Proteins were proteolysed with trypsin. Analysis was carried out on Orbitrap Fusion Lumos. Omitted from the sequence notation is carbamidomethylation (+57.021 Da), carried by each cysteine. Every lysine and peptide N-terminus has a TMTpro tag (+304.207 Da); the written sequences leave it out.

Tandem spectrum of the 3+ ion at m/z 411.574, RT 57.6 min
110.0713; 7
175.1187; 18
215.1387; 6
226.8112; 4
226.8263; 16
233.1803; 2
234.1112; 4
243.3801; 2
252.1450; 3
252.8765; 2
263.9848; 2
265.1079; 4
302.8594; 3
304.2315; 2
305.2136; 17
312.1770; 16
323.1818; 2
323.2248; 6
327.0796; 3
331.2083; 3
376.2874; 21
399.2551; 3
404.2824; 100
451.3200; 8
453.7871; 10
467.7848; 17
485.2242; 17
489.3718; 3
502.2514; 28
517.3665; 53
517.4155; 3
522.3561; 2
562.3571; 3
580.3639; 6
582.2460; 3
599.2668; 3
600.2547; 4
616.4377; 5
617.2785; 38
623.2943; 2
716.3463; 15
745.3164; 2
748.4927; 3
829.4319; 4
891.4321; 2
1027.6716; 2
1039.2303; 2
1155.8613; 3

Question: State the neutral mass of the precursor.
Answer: The neutral mass is 1231.700 Da, from (m/z − 1.00728) × 3.

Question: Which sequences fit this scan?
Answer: VLVDW(kyn)HR (90%)

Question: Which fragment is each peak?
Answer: 175.1187 [y1] | 312.1770 [y2] | 502.2514 [y3] | 617.2785 [y4] | 716.3463 [y5] | 829.4319 [y6] | 404.2824 [b1] | 517.3665 [b2] | 616.4377 [b3] | 485.2242 [y3-NH3] | 599.2668 [y4-H2O] | 600.2547 [y4-NH3] | 376.2874 [a1] | 489.3718 [a2] | 110.0713 [immonium H] | 305.2136 [whole tag]

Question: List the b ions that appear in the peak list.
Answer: b1, b2 and b3.

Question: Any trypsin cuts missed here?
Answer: Count: 0.